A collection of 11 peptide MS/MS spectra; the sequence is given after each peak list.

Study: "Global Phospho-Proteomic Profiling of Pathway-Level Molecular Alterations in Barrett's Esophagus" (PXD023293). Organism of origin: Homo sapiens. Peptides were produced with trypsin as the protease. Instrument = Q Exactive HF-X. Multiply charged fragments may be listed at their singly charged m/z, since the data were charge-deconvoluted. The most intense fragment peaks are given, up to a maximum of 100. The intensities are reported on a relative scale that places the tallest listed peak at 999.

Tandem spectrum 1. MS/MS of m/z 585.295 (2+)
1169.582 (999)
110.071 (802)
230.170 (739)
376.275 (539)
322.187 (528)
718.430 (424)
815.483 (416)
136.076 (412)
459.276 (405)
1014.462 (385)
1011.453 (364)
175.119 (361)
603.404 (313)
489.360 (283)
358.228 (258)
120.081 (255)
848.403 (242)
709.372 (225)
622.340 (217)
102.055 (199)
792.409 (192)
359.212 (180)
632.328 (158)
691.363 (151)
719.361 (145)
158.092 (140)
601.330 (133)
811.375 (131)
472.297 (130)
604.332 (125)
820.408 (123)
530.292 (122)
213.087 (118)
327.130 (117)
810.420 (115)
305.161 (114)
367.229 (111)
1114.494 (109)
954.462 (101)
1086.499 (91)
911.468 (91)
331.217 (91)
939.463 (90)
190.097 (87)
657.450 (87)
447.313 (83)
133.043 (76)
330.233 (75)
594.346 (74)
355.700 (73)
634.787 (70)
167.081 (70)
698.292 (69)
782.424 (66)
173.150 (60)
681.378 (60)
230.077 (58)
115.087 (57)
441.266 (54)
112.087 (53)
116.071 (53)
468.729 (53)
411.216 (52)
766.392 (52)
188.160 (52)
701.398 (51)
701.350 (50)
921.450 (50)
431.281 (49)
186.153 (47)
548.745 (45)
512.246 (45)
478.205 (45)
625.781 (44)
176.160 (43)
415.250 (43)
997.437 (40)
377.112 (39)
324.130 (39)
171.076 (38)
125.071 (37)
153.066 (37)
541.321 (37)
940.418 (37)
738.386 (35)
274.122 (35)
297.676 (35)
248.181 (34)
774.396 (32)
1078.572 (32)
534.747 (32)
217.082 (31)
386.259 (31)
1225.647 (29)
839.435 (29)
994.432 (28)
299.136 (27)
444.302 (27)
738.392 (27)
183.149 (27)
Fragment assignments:
175.119: y1 +R
322.187: y2 +F
698.292: y5 +C[Carbamidomethyl]SE
811.375: y6 +I
359.212: b1 +[TMT6plex]-E
472.297: b2 +I
632.328: b3 +C[Carbamidomethyl]
719.361: b4 +S
848.403: b5 +E
158.092: y1-NH3
305.161: y2-NH3
701.350: b4-H2O
331.217: a1
444.302: a2
604.332: a3
691.363: a4
820.408: a5
1169.582: p
102.055: E immonium
112.087: R-NH3 immonium
120.081: F immonium
133.043: C(cam) immonium
230.170: intact tag
Interpretation: [TMT6plex]-EIC[Carbamidomethyl]SEFR (95%)
Modifications: a TMT 6/10/11-plex tag on the N-terminus and carbamidomethylation on C3
Theoretical neutral mass: 1168.5749 Da
Precursor neutral mass: 1168.575 Da

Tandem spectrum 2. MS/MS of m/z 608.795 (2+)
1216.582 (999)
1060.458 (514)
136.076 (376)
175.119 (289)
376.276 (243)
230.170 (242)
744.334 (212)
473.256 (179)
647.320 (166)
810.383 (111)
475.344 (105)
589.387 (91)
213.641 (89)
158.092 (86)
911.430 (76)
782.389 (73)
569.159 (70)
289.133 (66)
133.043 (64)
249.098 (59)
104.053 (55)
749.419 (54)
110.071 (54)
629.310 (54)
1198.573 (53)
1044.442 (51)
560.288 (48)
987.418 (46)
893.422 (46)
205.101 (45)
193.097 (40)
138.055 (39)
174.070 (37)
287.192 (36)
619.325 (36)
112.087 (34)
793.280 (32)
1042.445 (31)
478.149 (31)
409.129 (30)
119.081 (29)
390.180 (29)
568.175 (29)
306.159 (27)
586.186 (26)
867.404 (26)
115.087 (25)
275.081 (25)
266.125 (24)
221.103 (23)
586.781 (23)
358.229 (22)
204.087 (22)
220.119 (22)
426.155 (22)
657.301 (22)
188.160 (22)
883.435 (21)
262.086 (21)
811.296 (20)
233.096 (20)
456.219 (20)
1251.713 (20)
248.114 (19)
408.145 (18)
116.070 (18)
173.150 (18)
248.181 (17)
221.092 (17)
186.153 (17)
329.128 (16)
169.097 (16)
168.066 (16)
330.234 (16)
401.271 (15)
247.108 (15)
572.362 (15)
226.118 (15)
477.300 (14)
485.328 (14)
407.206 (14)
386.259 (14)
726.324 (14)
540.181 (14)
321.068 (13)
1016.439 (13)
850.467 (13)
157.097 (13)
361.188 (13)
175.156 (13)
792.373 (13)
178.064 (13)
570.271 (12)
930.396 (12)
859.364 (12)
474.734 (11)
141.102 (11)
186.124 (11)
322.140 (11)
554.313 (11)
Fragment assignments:
175.119: y1 +R
306.159: y2 +M
407.206: y3 +T
570.271: y4 +Y
657.301: y5 +S
744.334: y6 +S
859.364: y7 +D
930.396: y8 +A
287.192: b1 +[TMT6plex]-G
358.229: b2 +A
473.256: b3 +D
560.288: b4 +S
647.320: b5 +S
810.383: b6 +Y
911.430: b7 +T
158.092: y1-NH3
289.133: y2-NH3
390.180: y3-NH3
726.324: y6-H2O
629.310: b5-H2O
792.373: b6-H2O
893.422: b7-H2O
330.234: a2
619.325: a5
782.389: a6
883.435: a7
1216.582: p
104.053: M immonium
112.087: R-NH3 immonium
136.076: Y immonium
230.170: intact tag
Interpretation: [TMT6plex]-GADSSYTMR (99%)
Modifications: a TMT 6/10/11-plex tag on the N-terminus
Theoretical neutral mass: 1215.5757 Da
Precursor neutral mass: 1215.575 Da

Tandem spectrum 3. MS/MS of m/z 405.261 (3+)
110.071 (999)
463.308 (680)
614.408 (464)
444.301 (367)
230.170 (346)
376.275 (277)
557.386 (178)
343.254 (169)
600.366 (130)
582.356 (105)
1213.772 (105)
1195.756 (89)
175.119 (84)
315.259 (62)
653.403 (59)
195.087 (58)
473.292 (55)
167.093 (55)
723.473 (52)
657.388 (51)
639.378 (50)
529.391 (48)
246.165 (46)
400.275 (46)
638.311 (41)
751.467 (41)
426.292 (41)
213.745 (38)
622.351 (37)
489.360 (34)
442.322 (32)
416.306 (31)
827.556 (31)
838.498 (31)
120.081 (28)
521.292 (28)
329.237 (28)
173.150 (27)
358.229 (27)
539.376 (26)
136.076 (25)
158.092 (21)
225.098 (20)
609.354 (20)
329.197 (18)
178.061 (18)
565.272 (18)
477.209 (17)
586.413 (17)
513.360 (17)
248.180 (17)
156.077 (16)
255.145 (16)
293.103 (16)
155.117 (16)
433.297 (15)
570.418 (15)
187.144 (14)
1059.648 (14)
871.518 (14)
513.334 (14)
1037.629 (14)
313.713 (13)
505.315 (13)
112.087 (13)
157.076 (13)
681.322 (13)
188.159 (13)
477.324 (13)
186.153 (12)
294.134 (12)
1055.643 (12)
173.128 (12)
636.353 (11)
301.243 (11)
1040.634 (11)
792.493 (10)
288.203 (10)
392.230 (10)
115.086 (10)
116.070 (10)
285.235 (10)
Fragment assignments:
376.275: y1 +K[TMT6plex]
463.308: y2 +S
600.366: y3 +H
657.388: y4 +G
329.197: y4^2
871.518: y6 +TL
343.254: b1 +[TMT6plex]-L
444.301: b2 +T
557.386: b3 +L
614.408: b4 +G
751.467: b5 +H
838.498: b6 +S
582.356: y3-H2O
639.378: y4-H2O
426.292: b2-H2O
539.376: b3-H2O
315.259: a1
416.306: a2
529.391: a3
586.413: a4
723.473: a5
1213.772: p
167.093: internal GH-CO
195.087: internal GH
225.098: internal HS
110.071: H immonium
230.170: intact tag
Interpretation: [TMT6plex]-LTLGHSK[TMT6plex] (99%)
Modifications: a TMT 6/10/11-plex tag on the N-terminus and a TMT 6/10/11-plex tag on K7
Theoretical neutral mass: 1212.7596 Da
Precursor neutral mass: 1212.761 Da

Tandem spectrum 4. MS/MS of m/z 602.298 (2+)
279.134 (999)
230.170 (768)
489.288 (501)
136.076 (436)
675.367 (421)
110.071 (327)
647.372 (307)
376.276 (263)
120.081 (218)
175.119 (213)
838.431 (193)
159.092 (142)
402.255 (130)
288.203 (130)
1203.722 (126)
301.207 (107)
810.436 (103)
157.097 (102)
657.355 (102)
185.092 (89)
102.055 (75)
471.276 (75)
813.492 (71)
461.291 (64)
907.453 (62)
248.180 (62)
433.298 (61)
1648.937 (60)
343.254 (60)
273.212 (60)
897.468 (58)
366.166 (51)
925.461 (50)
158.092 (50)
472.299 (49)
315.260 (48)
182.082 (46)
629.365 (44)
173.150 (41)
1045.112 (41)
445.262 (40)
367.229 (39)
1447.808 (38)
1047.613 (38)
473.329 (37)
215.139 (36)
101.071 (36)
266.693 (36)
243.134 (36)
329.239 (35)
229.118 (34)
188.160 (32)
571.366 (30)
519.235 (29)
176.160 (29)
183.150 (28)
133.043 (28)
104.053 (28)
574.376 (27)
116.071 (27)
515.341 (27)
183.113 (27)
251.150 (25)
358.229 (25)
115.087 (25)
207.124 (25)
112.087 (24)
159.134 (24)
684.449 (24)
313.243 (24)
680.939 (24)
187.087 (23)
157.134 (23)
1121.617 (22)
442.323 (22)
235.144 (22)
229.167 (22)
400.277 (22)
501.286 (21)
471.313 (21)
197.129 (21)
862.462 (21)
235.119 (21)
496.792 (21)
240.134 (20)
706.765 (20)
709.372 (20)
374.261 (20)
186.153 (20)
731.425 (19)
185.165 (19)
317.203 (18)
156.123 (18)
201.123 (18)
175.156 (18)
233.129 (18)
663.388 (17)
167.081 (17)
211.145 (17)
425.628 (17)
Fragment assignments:
182.082: y1 +Y
279.134: y2 +P
366.166: y3 +S
301.207: b1 +[TMT6plex]-A
402.255: b2 +T
489.288: b3 +S
675.367: b4 +W
838.431: b5 +Y
925.461: b6 +S
471.276: b3-H2O
657.355: b4-H2O
907.453: b6-H2O
273.212: a1
374.261: a2
461.291: a3
647.372: a4
810.436: a5
897.468: a6
157.097: internal SP-CO
167.081: internal SP-H2O
185.092: internal SP
136.076: Y immonium
159.092: W immonium
230.170: intact tag
Interpretation: [TMT6plex]-ATSWYSPY (99%)
Modifications: a TMT 6/10/11-plex tag on the N-terminus
Theoretical neutral mass: 1202.5811 Da
Precursor neutral mass: 1202.581 Da

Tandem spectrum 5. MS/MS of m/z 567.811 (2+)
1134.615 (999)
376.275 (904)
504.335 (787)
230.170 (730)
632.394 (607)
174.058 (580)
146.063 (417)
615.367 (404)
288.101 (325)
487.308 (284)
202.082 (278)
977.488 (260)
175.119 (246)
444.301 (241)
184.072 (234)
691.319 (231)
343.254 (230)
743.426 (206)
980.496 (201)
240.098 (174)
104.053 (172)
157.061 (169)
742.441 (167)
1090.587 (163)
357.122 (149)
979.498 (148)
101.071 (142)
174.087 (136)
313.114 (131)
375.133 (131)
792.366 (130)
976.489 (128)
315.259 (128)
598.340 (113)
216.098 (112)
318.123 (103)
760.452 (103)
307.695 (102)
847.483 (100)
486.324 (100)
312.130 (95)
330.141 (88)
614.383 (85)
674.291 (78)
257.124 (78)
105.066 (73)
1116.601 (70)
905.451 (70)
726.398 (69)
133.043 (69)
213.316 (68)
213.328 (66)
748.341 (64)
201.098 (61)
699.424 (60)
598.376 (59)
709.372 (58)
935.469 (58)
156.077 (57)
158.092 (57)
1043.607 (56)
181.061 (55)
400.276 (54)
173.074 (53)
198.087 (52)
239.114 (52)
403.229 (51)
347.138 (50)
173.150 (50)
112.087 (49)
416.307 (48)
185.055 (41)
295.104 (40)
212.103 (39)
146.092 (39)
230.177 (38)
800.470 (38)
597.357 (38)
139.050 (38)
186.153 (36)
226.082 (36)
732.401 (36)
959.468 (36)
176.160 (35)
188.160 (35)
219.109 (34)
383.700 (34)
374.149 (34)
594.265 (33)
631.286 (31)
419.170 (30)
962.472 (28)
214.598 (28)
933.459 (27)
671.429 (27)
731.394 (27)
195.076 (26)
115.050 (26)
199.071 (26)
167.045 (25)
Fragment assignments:
175.119: y1 +R
594.265: y5
691.319: y6 +P
792.366: y7 +T
343.254: b1 +[TMT6plex]-L
444.301: b2 +T
598.376: b4 +PG
699.424: b5 +T
800.470: b6 +T
158.092: y1-NH3
318.123: y2-NH3
419.170: y3-NH3
674.291: y6-NH3
315.259: a1
416.307: a2
671.429: a5
1134.615: p
112.087: R-NH3 immonium
133.043: C(cam) immonium
230.170: intact tag
Interpretation: [TMT6plex]-LTPGTTC[Carbamidomethyl]R (90%)
Modifications: a TMT 6/10/11-plex tag on the N-terminus and carbamidomethylation on C7
Theoretical neutral mass: 1133.6066 Da
Precursor neutral mass: 1133.607 Da

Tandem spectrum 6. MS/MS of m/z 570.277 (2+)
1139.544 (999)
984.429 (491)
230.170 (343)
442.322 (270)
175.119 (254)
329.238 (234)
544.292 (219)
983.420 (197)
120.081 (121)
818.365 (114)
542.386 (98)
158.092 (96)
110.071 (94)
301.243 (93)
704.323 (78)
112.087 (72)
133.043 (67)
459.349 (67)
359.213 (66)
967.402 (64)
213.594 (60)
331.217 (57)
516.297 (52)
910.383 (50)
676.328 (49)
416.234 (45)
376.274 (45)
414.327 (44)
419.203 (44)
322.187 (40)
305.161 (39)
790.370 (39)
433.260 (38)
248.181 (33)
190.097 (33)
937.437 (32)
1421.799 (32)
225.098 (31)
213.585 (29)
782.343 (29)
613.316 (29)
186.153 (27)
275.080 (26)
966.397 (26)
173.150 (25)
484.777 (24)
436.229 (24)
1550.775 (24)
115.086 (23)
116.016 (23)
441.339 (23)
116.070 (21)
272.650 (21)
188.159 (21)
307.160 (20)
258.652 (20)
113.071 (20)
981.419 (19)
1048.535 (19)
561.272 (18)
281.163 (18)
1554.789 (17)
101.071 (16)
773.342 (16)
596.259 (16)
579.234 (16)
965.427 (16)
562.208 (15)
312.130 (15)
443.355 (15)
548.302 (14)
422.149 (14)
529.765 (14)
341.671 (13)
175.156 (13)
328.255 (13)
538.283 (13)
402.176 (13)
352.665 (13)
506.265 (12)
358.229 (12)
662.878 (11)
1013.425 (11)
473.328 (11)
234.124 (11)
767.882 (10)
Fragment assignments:
175.119: y1 +R
322.187: y2 +F
436.229: y3 +N
596.259: y4 +C[Carbamidomethyl]
359.213: b1 +[TMT6plex]-E
416.234: b2 +G
544.292: b3 +Q
704.323: b4 +C[Carbamidomethyl]
818.365: b5 +N
965.427: b6 +F
158.092: y1-NH3
305.161: y2-NH3
419.203: y3-NH3
579.234: y4-NH3
331.217: a1
516.297: a3
676.328: a4
790.370: a5
937.437: a6
561.272: p-H2O^2
1139.544: p
422.149: internal C[Carbamidomethyl]NF
101.071: Q immonium
112.087: R-NH3 immonium
120.081: F immonium
133.043: C(cam) immonium
230.170: intact tag
Interpretation: [TMT6plex]-EGQC[Carbamidomethyl]NFR (99%)
Modifications: a TMT 6/10/11-plex tag on the N-terminus and carbamidomethylation on C4
Theoretical neutral mass: 1138.5392 Da
Precursor neutral mass: 1138.539 Da

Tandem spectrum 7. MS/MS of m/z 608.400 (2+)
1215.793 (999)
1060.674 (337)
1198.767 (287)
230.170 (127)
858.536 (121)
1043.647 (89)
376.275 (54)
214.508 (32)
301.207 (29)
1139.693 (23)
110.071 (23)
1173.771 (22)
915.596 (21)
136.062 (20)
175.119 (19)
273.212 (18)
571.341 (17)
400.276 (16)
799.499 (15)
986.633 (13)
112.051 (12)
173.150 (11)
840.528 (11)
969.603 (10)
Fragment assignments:
376.275: y1 +K[TMT6plex]
915.596: y6
301.207: b1 +[TMT6plex]-A
400.276: b2 +V
571.341: b4 +GN
840.528: b6 +LR
799.499: y5-NH3
273.212: a1
1215.793: p
230.170: intact tag
Interpretation: [TMT6plex]-AVGNLRK[TMT6plex] (90%)
Modifications: a TMT 6/10/11-plex tag on the N-terminus and a TMT 6/10/11-plex tag on K7
Theoretical neutral mass: 1214.7865 Da
Precursor neutral mass: 1214.785 Da

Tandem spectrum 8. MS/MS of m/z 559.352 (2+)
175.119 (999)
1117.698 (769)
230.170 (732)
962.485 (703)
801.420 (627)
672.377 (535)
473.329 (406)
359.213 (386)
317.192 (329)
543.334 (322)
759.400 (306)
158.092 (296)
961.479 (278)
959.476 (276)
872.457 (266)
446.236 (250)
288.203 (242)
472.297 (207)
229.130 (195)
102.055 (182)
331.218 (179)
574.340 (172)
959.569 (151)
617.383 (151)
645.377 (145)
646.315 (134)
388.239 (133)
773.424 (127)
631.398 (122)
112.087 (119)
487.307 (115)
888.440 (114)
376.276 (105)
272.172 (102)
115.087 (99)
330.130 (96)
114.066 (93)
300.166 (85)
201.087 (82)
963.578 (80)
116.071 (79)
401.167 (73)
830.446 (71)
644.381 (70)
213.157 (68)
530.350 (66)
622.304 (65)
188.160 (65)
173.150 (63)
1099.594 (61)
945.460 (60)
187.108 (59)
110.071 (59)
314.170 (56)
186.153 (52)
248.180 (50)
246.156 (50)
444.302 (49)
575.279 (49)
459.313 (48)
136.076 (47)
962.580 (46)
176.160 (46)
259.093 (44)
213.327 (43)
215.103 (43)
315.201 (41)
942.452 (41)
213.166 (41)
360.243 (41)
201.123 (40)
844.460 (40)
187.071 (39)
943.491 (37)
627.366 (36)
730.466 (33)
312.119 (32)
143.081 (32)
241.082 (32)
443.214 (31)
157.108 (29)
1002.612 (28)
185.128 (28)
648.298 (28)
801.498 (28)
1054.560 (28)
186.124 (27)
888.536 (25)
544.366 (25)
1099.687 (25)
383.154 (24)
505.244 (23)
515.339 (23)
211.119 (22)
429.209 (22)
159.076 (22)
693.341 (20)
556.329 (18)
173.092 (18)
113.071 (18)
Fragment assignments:
376.276: y1 +K[TMT6plex]
473.329: y2 +P
544.366: y3 +A
631.398: y4 +S
730.466: y5 +V
801.498: y6 +A
388.239: b2 +[TMT6plex]-SA
487.307: b3 +V
574.340: b4 +S
645.377: b5 +A
556.329: b4-H2O
627.366: b5-H2O
360.243: a2
459.313: a3
617.383: a5
1117.698: p
230.170: intact tag
Interpretation: [TMT6plex]-SAVSAPK[TMT6plex] (90%)
Modifications: a TMT 6/10/11-plex tag on the N-terminus and a TMT 6/10/11-plex tag on K7
Theoretical neutral mass: 1116.6909 Da
Precursor neutral mass: 1116.689 Da

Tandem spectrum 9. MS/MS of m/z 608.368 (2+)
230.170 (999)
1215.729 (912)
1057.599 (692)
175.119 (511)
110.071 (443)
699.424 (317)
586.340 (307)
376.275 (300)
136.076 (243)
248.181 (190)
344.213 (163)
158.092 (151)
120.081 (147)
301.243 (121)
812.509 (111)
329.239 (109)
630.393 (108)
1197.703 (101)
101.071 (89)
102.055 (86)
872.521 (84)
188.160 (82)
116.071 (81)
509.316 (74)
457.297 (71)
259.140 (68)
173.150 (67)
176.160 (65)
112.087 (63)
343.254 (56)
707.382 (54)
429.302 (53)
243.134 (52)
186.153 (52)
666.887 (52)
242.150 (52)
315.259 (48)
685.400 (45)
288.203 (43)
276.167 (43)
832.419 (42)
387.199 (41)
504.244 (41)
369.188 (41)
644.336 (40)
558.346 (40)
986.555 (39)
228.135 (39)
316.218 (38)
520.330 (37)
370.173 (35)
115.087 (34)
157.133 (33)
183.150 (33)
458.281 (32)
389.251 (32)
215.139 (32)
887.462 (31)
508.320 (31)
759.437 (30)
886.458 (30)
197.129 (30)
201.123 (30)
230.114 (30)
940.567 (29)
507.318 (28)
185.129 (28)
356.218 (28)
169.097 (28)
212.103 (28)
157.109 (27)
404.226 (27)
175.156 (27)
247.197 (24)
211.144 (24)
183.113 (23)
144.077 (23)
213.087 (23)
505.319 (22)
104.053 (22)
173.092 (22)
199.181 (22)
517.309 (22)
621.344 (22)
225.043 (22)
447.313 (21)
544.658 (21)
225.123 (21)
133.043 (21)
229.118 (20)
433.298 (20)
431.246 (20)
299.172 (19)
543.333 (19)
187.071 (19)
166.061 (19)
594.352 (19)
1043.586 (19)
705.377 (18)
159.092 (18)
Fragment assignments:
175.119: y1 +R
276.167: y2 +T
404.226: y3 +Q
517.309: y4 +I
630.393: y5 +L
759.437: y6 +E
872.521: y7 +L
344.213: b1 +[TMT6plex]-N
457.297: b2 +L
586.340: b3 +E
699.424: b4 +L
812.509: b5 +I
940.567: b6 +Q
157.109: y1-H2O
158.092: y1-NH3
259.140: y2-NH3
387.199: y3-NH3
316.218: a1
429.302: a2
558.346: a3
1215.729: p
356.218: internal LEL
101.071: Q immonium
102.055: E immonium
112.087: R-NH3 immonium
230.170: intact tag
Interpretation: [TMT6plex]-NLELIQTR (99%)
Modifications: a TMT 6/10/11-plex tag on the N-terminus
Theoretical neutral mass: 1214.7186 Da
Precursor neutral mass: 1214.721 Da

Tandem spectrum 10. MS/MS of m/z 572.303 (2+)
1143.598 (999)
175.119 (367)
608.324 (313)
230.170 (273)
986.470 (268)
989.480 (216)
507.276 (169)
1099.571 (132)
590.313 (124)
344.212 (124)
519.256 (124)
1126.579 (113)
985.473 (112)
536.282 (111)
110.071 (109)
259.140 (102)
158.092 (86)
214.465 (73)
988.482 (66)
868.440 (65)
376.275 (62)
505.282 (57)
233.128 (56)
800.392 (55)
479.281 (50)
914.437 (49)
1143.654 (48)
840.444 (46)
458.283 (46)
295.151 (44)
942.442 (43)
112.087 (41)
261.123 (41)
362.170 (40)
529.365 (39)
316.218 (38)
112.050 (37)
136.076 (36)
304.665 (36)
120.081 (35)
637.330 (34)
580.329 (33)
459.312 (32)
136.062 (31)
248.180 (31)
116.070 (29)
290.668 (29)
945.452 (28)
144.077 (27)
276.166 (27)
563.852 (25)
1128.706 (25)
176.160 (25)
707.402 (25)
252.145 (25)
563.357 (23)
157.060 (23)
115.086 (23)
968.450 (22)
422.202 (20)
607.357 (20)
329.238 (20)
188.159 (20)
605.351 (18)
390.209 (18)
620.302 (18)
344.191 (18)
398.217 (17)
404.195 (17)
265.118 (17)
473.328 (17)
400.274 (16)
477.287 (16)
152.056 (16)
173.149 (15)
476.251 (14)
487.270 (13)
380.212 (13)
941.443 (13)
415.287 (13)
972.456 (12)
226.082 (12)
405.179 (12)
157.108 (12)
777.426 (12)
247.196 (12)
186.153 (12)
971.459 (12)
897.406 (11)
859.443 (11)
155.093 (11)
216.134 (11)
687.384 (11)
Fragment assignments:
175.119: y1 +R
276.166: y2 +T
536.282: y4 +PY
637.330: y5 +T
800.392: y6 +Y
344.212: b1 +[TMT6plex]-N
507.276: b2 +Y
608.324: b3 +T
868.440: b5 +PY
157.108: y1-H2O
158.092: y1-NH3
259.140: y2-NH3
422.202: y3-NH3
519.256: y4-NH3
620.302: y5-NH3
590.313: b3-H2O
316.218: a1
479.281: a2
580.329: a3
840.444: a5
1143.598: p
362.170: internal YTP
112.087: R-NH3 immonium
136.076: Y immonium
230.170: intact tag
Interpretation: [TMT6plex]-NYTPYTR (90%)
Modifications: a TMT 6/10/11-plex tag on the N-terminus
Theoretical neutral mass: 1142.5923 Da
Precursor neutral mass: 1142.591 Da

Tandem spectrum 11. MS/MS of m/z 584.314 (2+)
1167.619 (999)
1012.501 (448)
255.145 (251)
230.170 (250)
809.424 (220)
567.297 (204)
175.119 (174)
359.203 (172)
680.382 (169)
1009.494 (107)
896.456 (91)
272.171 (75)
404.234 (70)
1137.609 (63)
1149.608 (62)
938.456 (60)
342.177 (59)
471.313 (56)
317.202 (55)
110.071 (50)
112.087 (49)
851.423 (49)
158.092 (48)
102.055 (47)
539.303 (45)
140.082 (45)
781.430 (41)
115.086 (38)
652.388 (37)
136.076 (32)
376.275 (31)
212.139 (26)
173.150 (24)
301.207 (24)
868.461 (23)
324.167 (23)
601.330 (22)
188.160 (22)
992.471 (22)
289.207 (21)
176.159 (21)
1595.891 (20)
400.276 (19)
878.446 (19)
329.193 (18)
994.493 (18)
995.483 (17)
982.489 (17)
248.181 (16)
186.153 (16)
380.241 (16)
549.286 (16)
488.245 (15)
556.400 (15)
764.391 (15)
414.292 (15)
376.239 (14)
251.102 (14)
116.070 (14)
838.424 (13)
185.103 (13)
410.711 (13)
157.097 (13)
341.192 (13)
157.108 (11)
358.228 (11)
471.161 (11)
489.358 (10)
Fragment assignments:
175.119: y1 +R
272.171: y2 +P
359.203: y3 +S
488.245: y4 +E
601.330: y5 +L
764.391: y6 +Y
851.423: y7 +S
317.202: b1 +[TMT6plex]-S
404.234: b2 +S
567.297: b3 +Y
680.382: b4 +L
809.424: b5 +E
896.456: b6 +S
157.108: y1-H2O
158.092: y1-NH3
255.145: y2-NH3
341.192: y3-H2O
342.177: y3-NH3
549.286: b3-H2O
878.446: b6-H2O
289.207: a1
376.239: a2
539.303: a3
652.388: a4
781.430: a5
868.461: a6
1167.619: p
102.055: E immonium
112.087: R-NH3 immonium
136.076: Y immonium
230.170: intact tag
Interpretation: [TMT6plex]-SSYLESPR (99%)
Modifications: a TMT 6/10/11-plex tag on the N-terminus
Theoretical neutral mass: 1166.6134 Da
Precursor neutral mass: 1166.613 Da